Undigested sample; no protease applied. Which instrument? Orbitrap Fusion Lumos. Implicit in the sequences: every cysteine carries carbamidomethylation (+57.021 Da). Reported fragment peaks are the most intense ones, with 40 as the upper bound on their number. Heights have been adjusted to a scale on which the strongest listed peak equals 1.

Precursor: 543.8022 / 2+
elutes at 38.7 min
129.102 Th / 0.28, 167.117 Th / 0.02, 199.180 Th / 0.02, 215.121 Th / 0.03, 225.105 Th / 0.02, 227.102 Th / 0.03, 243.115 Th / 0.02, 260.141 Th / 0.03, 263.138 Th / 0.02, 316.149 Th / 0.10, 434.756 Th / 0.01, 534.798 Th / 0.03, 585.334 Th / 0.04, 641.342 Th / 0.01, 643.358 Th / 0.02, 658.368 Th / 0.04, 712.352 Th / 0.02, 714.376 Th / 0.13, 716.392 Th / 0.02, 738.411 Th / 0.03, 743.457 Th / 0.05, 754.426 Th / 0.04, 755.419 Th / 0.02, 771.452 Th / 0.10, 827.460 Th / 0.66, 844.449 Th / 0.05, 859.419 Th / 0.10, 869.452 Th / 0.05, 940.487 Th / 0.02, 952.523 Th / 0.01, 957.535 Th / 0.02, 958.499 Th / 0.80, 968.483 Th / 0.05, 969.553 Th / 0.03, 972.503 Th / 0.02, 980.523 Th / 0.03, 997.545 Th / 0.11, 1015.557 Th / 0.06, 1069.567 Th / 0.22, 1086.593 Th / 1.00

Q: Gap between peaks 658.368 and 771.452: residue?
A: The interval measures 113.084 and matches leucine or isoleucine (L/I), residue mass 113.084.

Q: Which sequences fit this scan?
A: {"KMLERIPEA": "high, 99%"}

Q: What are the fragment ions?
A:
  227.102 int PE
  243.115 b2-NH3
  260.141 b2
  316.149 y3
  434.756 b7++
  534.798 precursor-H2O++
  585.334 y5
  641.342 b5-NH3
  658.368 b5
  714.376 y6
  743.457 a6
  754.426 b6-NH3
  771.452 b6
  827.460 y7
  940.487 y8-H2O
  958.499 y8
  969.553 a8
  980.523 b8-NH3
  997.545 b8
  1086.593 precursor

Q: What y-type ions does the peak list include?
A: y3, y5, y6, y7 and y8.

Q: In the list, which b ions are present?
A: b2, b5, b6, b7 and b8.